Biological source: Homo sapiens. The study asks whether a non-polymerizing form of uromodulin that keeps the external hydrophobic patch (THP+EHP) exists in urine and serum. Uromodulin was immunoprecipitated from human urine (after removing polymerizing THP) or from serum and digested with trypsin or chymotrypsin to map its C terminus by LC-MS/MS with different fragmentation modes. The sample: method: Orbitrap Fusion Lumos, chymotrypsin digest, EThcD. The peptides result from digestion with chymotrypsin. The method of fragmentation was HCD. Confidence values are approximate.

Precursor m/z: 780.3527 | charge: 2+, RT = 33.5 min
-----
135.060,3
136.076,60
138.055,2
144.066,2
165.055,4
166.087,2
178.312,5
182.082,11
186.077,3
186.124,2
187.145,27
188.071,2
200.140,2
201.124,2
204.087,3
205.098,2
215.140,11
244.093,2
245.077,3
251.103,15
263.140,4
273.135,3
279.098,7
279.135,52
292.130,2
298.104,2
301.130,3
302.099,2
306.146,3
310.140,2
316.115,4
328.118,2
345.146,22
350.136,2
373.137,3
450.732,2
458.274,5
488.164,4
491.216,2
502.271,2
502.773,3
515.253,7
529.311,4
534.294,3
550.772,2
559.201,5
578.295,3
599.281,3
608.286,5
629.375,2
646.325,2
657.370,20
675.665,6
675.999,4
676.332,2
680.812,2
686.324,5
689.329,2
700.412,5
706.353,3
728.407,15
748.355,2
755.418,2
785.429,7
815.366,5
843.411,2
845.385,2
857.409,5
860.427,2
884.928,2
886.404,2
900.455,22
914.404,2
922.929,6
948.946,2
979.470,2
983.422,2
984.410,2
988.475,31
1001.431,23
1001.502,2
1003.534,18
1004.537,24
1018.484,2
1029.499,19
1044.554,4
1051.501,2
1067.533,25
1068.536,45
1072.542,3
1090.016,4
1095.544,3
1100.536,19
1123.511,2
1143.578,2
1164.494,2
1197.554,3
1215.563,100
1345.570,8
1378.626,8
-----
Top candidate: TISRAQAGDEADYY - 99%
Molecular formula: C66H98N18O26 | Calculated monoisotopic mass: 1558.6900 Da | Matched intensity: 54% | Bond coverage: 11 of 13 | Source protein: Immunoglobulin lambda variable 3-9 (IGLV3-9, A0A075B6K5) | Residues: 92-105 | Observed mass: 1558.691 Da
Ions assigned:
* 136.076 = immonium Y
* 182.082 = y1
* 187.145 = a2
* 201.124 = internal IS
* 215.140 = b2
* 244.093 = internal AGD
* 245.077 = internal DE
* 251.103 = internal DY-CO
* 279.098 = internal DY
* 298.104 = internal DEA-H2O
* 302.099 = internal GDE
* 316.115 = internal DEA
* 345.146 = y2
* 350.136 = internal ADY
* 373.137 = internal AGDE
* 450.732 = b9^2
* 458.274 = b4
* 515.253 = b10^2
* 529.311 = b5
* 550.772 = b11^2
* 599.281 = b12-H2O^2
* 608.286 = b12^2
* 629.375 = a6
* 657.370 = b6
* 680.812 = b13-H2O^2
* 700.412 = a7
* 728.407 = b7
* 785.429 = b8
* 900.455 = b9
* 1001.502 = a10
* 1029.499 = b10
* 1072.542 = a11
* 1100.536 = b11
* 1197.554 = b12-H2O
* 1215.563 = b12
* 1345.570 = y12
* 1378.626 = b13